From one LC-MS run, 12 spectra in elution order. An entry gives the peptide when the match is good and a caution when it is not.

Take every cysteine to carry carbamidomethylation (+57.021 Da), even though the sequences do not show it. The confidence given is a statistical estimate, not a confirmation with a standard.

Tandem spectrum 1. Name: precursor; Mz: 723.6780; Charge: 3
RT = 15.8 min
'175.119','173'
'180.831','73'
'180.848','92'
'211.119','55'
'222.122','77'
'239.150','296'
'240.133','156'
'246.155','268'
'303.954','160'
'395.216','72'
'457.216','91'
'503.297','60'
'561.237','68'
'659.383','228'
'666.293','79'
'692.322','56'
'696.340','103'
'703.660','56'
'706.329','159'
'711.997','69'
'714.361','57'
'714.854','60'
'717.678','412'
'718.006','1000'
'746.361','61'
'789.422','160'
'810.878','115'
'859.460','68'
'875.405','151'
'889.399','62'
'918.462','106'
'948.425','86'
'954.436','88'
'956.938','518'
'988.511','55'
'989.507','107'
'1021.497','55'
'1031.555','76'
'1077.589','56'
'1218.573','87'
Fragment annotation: 175.119 y1 | 246.155 y2 | 503.297 y4 | 789.422 y7 | 395.216 y7++ | 918.462 y8 | 1031.555 y9 | 746.361 y13++ | 810.878 y14++ | 875.405 y15++ | 956.938 y16++ | 948.425 y16-NH3++ | 239.150 b2-H2O | 240.133 b2-NH3 | 561.237 b9-NH3++ | 889.399 b15-NH3++ | 717.678 parent-H2O+++ | 718.006 parent-NH3+++
Ranking:
1. QKYEETHAELEASQKEAR with a sodium ion in place of a proton (+21.982 Da) (unlocalised) 90%

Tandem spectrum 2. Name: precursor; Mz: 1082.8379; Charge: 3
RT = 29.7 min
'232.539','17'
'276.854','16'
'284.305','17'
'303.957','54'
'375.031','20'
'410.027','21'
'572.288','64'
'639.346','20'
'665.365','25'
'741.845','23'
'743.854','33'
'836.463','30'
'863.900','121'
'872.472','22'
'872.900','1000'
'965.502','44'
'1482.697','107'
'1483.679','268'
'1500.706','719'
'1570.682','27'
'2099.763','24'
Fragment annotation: nothing assigned
Ranking: unknown

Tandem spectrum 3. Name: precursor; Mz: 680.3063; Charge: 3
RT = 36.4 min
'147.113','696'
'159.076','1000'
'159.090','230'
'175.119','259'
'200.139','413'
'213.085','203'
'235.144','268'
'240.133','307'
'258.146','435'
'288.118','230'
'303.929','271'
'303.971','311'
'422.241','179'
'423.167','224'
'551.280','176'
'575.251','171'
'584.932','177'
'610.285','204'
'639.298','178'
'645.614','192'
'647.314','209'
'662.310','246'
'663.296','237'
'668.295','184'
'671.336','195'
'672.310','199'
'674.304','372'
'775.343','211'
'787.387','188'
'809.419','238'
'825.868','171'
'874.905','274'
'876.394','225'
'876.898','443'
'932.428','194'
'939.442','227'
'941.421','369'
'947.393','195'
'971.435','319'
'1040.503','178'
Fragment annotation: 147.113 y1 | 422.241 y3 | 551.280 y4 | 939.442 y7 | 1040.503 y8 | 825.868 y13++ | 876.394 y14++ | 159.076 b2 | 288.118 b3 | 258.146 y2-NH3 | 662.310 y5-H2O | 663.296 y5-NH3 | 674.304 parent-H2O+++ | 876.898 y14++ isotope
Ranking:
1. SAETEKEMATMKEEFQK + a sodium ion in place of a proton (+21.982 Da) (site open) 90%

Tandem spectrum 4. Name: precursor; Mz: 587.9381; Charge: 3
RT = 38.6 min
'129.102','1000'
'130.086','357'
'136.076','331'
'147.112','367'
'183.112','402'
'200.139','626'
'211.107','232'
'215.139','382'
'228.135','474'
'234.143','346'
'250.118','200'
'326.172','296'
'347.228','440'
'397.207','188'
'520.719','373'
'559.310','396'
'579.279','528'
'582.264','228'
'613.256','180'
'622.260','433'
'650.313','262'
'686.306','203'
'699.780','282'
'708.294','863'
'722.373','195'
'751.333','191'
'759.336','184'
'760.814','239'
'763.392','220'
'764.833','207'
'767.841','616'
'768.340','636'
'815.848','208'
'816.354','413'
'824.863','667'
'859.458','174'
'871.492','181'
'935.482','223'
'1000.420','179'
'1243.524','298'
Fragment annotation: 147.112 y1 | 234.143 y2 | 347.228 y3 | 559.310 y5 | 722.373 y6 | 1243.524 y10 | 622.260 y10++ | 686.306 y11++ | 767.841 y12++ | 824.863 y13++ | 228.135 b2 | 520.719 b8++ | 708.294 b11++ | 764.833 b12++ | 129.102 y1-H2O | 130.086 y1-NH3 | 613.256 y10-H2O++ | 759.336 y12-NH3++ | 815.848 y13-H2O++ | 816.354 y13-NH3++ | 211.107 b2-NH3 | 699.780 b11-NH3++ | 200.139 a2 | 582.264 parent-NH3+++ | 326.172 internal PDL | 136.076 Imm-Y | 768.340 y12++ isotope
Ranking:
1. LNYKPQEEYPDLSK and a calcium ion in place of two protons (+37.947 Da), position not fixed by the fragments 90%

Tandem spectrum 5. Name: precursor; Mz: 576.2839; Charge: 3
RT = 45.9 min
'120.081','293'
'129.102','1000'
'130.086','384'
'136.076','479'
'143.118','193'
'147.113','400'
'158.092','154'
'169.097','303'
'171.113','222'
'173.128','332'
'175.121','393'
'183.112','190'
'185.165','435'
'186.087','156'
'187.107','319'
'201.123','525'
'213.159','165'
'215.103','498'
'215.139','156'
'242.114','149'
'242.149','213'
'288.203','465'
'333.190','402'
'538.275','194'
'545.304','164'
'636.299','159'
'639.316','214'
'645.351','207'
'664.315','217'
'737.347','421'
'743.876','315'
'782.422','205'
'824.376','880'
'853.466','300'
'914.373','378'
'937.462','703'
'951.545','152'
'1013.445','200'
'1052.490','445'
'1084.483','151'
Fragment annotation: 147.113 y1 | 664.315 y13++ | 187.107 b2 | 129.102 y1-H2O | 130.086 y1-NH3 | 169.097 b2-H2O
Ranking:
1. VSNVAGDNACSGILTVK with a sodium ion in place of a proton (+21.982 Da); the site is not settled 40%

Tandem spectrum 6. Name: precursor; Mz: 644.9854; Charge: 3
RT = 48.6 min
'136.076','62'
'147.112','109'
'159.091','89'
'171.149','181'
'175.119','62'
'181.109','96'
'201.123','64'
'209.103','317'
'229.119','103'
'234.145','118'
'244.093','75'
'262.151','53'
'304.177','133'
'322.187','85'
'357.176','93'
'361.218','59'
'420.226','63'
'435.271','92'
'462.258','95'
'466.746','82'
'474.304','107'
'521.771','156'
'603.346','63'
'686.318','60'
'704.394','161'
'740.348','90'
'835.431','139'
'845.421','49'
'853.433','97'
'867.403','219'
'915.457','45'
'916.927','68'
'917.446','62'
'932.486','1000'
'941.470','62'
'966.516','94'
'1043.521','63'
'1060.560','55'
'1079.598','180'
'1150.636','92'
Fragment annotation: 147.112 y1 | 420.226 y3 | 686.318 y5 | 867.403 y13++ | 916.927 y14++ | 917.446 b7 | 171.149 a2 | 159.091 Imm-W
Ranking:
1. VVWFRNDSELHESWK at M+1 85%
Explained intensity: 17%
Bond coverage: 6 of 14

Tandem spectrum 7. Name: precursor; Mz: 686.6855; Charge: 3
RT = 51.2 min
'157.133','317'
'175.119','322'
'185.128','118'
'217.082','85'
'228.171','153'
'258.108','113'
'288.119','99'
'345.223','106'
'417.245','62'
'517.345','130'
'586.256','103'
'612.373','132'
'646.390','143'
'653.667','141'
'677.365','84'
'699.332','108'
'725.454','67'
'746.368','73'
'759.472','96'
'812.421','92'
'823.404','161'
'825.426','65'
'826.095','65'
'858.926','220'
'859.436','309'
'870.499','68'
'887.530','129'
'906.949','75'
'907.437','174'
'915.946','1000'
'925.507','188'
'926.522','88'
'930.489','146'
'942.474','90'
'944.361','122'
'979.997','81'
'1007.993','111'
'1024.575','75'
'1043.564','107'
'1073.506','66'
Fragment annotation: 175.119 y1 | 517.345 y4 | 646.390 y5 | 759.472 y6 | 887.530 y7 | 823.404 y13++ | 858.926 y14++ | 915.946 y15++ | 979.997 y16++ | 653.667 y16+++ | 228.171 b2 | 942.474 b16++ | 870.499 y7-NH3 | 906.949 y15-H2O++ | 907.437 y15-NH3++
Ranking:
1. VKNAYEESLDQLETLKR plus a sodium ion in place of a proton (+21.982 Da), site not determined 90%

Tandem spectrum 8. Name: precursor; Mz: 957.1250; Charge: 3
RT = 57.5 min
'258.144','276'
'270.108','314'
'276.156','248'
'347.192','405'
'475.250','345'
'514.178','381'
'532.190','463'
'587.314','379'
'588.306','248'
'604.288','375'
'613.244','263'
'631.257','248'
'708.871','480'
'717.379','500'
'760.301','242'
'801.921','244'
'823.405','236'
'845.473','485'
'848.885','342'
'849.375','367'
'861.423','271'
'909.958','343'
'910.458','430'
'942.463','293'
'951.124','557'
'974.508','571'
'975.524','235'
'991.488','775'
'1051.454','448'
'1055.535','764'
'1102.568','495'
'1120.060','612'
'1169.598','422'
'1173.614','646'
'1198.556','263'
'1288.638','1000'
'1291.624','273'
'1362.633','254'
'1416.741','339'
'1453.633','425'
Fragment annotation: nothing assigned
Ranking: unidentified

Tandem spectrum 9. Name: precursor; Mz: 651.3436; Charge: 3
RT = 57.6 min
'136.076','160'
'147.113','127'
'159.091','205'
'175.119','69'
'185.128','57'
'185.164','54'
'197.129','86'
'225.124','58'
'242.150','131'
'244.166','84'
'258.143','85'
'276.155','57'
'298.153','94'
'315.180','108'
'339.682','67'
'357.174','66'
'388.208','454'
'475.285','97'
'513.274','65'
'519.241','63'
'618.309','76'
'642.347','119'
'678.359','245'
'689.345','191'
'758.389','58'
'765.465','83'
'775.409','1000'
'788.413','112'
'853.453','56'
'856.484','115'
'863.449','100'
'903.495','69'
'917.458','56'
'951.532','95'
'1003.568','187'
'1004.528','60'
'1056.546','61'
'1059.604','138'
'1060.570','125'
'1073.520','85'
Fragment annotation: 175.119 y1 | 678.359 y6 | 339.682 y6++ | 775.409 y7 | 388.208 y7++ | 758.389 y7-NH3 | 765.465 b7-H3PO4 | 951.532 b8-H3PO4 | 197.129 internal PV | 242.150 internal LQ | 315.180 internal WK | 136.076 Imm-Y | 159.091 Imm-W
Ranking:
1. KNS(+79.97)LVLQWKPPVYSGR 70%

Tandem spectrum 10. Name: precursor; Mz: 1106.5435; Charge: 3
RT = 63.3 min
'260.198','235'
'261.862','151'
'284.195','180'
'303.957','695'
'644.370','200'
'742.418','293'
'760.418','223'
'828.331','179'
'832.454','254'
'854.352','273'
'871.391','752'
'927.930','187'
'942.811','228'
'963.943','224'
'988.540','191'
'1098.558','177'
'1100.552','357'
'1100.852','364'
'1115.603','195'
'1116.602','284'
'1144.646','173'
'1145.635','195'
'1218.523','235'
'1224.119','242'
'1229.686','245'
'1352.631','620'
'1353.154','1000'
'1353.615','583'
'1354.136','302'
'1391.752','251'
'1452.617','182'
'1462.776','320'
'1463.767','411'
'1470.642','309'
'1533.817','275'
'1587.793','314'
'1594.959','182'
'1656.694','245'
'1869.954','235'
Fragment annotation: 260.198 y2 | 760.418 y7 | 988.540 y9 | 1116.602 y10 | 1229.686 y11 | 1463.767 y13 | 1224.119 y23++ | 871.391 b7 | 927.930 b17++ | 742.418 y7-H2O | 1098.558 y10-H2O | 854.352 b7-NH3 | 1452.617 b13-NH3 | 1100.552 parent-H2O+++ | 1100.852 parent-NH3+++
Ranking:
1. QREEQAEPDGTEVADKAAYLQN(+0.98)LNSADLLK 35%

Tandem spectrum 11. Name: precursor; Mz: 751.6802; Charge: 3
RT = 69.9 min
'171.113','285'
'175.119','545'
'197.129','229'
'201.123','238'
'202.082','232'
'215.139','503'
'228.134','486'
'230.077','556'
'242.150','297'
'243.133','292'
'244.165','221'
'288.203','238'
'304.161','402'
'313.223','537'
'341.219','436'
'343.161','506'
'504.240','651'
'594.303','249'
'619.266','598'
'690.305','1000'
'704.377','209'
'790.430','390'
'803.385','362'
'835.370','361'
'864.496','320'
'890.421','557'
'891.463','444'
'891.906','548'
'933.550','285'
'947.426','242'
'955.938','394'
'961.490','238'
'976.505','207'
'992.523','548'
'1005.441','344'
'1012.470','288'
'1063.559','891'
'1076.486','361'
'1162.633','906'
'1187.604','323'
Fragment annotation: 175.119 y1 | 304.161 y2 | 504.240 y4 | 619.266 y5 | 690.305 y6 | 803.385 y7 | 890.421 y8 | 1005.441 y9 | 1076.486 y10 | 835.370 y15++ | 891.906 y16++ | 955.938 y17++ | 1012.470 y18++ | 230.077 b2 | 343.161 b3 | 947.426 y17-NH3++ | 202.082 a2 | 201.123 internal SL | 228.134 internal QV | 242.150 internal LQ | 341.219 internal LQV
Ranking:
1. NDLQLQVQSEADSLADAEER and a sodium ion in place of a proton (+21.982 Da), position not fixed by the fragments 90%

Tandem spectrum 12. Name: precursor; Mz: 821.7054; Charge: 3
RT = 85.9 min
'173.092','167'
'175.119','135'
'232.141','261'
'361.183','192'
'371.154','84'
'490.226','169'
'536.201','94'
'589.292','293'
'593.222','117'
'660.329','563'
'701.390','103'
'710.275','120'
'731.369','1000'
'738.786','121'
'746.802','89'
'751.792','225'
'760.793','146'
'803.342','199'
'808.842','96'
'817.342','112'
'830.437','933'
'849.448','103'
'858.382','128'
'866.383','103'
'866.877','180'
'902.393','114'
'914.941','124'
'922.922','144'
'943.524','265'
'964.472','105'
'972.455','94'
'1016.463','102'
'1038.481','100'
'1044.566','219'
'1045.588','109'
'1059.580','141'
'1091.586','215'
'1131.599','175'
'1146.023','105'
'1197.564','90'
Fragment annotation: 175.119 y1 | 232.141 y2 | 361.183 y3 | 490.226 y4 | 589.292 y5 | 660.329 y6 | 731.369 y7 | 830.437 y8 | 943.524 y9 | 1044.566 y10 | 1131.599 y11 | 866.383 y16++ | 922.922 y17++ | 972.455 y18++ | 173.092 b2 | 371.154 b4-H2O
Ranking:
1. TASEMVLADDNFSTIVAAVEEGR with a calcium ion in place of two protons (+37.947 Da); the site is not settled 90%

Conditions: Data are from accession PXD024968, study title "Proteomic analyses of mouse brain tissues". Organism: Mus musculus. The study examines brain proteome changes in a creatine transporter (Slc6a8) knockout mouse model of creatine transporter deficiency and the effect of intranasal dodecyl creatine ester treatment. Label-free proteomics was done on cortex, hippocampus, cerebellum, brain stem and muscle from wild-type, vehicle-treated knockout and treated knockout mice (8 per group). This run set holds vehicle-treated knockout and wild-type mice. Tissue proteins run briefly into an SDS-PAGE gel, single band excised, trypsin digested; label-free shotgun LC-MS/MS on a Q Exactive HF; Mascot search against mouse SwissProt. The digest was prepared with trypsin. MS instrument: Q Exactive HF | fragmentation: HCD.